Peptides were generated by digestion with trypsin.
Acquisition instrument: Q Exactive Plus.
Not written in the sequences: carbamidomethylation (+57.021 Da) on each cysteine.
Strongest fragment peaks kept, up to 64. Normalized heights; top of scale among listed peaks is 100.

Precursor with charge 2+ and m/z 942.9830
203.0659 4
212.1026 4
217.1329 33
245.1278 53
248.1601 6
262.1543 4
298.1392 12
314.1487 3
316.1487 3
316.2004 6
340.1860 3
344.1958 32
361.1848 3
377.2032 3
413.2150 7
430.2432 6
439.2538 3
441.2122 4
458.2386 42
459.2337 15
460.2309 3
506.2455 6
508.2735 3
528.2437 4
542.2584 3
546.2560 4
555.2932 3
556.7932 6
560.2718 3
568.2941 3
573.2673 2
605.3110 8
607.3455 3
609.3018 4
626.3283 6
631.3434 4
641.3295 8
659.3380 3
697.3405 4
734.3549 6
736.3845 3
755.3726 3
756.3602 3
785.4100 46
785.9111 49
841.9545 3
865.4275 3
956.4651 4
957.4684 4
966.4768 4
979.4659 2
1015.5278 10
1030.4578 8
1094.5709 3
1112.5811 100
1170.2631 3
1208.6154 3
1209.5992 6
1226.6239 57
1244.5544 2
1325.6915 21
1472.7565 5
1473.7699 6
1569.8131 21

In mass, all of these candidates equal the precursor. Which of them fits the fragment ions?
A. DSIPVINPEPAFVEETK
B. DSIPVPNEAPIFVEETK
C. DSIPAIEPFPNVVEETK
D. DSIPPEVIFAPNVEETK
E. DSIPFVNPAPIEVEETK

E, that is, DSIPFVNPAPIEVEETK.

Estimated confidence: 99%
Peak assignments: 203.0659 -> b2; 212.1026 -> int. NP; 217.1329 -> int. PF-CO; 245.1278 -> int. PF; 248.1601 -> y2; 298.1392 -> b3-H2O; 316.1487 -> b3; 340.1860 -> int. PIE; 344.1958 -> int. PFV; 361.1848 -> int. FVN; 377.2032 -> y3; 439.2538 -> int. PIEV; 458.2386 -> int. PFVN; 506.2455 -> y4; 508.2735 -> y9(2+); 542.2584 -> b5-H2O; 555.2932 -> int. PFVNP; 556.7932 -> y10(2+); 560.2718 -> b5; 568.2941 -> int. PIEVE; 605.3110 -> y5; 607.3455 -> int. PAPIEV; 626.3283 -> int. PFVNPA; 631.3434 -> a6; 641.3295 -> b6-H2O; 659.3380 -> b6; 697.3405 -> int. PIEVEE; 734.3549 -> y6; 755.3726 -> b7-H2O; 756.3602 -> b7-NH3; 785.4100 -> y14(2+); 785.9111 -> y14(2+) M+1; 841.9545 -> y15(2+); 1015.5278 -> y9; 1094.5709 -> y10-H2O; 1112.5811 -> y10; 1208.6154 -> y11-H2O; 1209.5992 -> y11-NH3; 1226.6239 -> y11; 1325.6915 -> y12; 1472.7565 -> y13; 1473.7699 -> y13 M+1; 1569.8131 -> y14